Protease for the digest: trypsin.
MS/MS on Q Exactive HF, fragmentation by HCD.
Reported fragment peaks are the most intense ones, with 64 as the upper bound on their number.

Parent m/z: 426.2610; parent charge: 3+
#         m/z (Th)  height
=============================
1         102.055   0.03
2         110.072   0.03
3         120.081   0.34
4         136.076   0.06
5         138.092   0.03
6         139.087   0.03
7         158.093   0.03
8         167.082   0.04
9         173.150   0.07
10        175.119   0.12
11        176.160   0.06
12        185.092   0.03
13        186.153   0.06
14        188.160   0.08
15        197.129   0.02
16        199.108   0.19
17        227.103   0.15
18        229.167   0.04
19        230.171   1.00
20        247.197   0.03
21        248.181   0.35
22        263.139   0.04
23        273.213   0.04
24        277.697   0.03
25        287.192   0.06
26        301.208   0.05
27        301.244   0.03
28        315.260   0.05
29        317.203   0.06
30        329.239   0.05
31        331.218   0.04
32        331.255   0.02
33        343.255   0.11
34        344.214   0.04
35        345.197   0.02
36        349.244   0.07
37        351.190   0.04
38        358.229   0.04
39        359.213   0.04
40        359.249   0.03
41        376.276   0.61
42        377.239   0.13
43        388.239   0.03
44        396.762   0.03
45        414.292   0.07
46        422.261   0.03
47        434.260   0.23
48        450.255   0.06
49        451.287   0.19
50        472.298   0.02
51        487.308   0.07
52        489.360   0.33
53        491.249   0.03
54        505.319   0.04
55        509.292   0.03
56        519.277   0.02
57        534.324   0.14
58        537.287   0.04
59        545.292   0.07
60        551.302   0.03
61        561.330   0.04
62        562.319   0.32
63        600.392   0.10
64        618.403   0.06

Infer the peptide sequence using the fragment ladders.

Charge 3+ and m/z 426.2610 put the neutral mass of the precursor at 1275.761 Da.

y-ion series, C-terminus onward, starting at 19.018 (water plus a proton):
y1 376.276: +357.258 = K(+229.16)
y2 489.360: +113.084 = L/I
y3 618.403: +129.043 = E
From the last y ion up to MH+: 658.37 = an unassigned stretch

Series: b; read from: N-terminus; start: a proton (1.007):
b1 377.239: +376.232 = F with the terminal +229.16
b2 434.260: +57.021 = G
b3 562.319: +128.059 = Q

Joining the ladders at b 562.319 and y 618.403: 97.05 = P

The spectrum is assigned to [TMT6plex]-FGQPEIK[TMT6plex], calculated mass 1275.759 Da. Note that the steps do not separate L from I.

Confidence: very strong, 99%
Explained peaks: 102.055 [imm. E], 120.081 [imm. F], 230.171 [cleaved tag], 349.244 [a1], 358.229 [y4++], 359.249 [y1-NH3], 376.276 [y1], 377.239 [b1], 422.261 [y5++], 434.260 [b2], 489.360 [y2], 534.324 [a3], 545.292 [b3-NH3], 562.319 [b3], 600.392 [y3-H2O], 618.403 [y3]